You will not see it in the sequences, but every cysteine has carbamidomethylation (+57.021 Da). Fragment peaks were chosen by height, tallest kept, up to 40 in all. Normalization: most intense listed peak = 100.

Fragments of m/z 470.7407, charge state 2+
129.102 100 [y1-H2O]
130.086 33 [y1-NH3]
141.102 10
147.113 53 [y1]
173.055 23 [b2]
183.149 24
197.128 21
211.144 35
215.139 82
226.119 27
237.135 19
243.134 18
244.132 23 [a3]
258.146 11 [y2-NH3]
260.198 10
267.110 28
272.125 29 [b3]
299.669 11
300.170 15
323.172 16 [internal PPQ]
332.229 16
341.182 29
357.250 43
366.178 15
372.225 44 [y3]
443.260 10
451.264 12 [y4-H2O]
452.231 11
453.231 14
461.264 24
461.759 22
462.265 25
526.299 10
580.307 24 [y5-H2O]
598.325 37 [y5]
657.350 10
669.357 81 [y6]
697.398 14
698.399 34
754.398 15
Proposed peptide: DGVAEPPQK
Confidence in the match: high
PTMs: none
Calculated mass: 939.4662 Da
Share of listed intensity explained: 45%

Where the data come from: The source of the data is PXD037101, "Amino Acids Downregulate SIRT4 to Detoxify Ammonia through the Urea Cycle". The sample comes from Mus musculus. Conditions of this sample: material: liver; extract: carbamyl-lysine peptide immunoenrichment. Peptides were produced with trypsin as the protease. Measured on Orbitrap Fusion Lumos (HCD).